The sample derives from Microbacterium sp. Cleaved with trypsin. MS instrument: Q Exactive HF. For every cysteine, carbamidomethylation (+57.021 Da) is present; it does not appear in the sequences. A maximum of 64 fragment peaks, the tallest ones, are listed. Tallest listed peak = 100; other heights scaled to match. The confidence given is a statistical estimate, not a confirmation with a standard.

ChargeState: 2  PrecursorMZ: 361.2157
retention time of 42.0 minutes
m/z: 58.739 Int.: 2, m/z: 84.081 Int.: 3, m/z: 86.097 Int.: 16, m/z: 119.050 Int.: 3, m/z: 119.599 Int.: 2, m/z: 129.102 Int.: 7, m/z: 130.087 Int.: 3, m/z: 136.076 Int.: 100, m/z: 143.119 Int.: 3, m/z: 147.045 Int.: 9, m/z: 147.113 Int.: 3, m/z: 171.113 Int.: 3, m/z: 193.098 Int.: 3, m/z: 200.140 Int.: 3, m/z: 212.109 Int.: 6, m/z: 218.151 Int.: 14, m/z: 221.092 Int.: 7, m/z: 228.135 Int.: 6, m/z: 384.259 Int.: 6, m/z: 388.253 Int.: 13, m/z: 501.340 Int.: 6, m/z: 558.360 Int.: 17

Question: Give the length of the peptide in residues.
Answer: 7 amino acid residues.

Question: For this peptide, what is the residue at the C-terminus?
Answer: It is lysine (K).

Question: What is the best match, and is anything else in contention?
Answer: YGIGLAK
Certainty: 99%

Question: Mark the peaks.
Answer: Imm-K-NH3 84.081; Imm-L/I 86.097; y1-H2O 129.102; y1-NH3 130.087; Imm-Y 136.076; int(GI-CO) 143.119; y1 147.113; int(GI) 171.113; a2 193.098; y2-H2O 200.140; y2 218.151; b2 221.092; int(GIG) 228.135; y4 388.253; y5 501.340; y6 558.360

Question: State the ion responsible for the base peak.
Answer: For m/z 136.076, the assignment is Imm-Y: the immonium ion of tyrosine.

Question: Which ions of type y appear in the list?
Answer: y1, y2, y4, y5 and y6.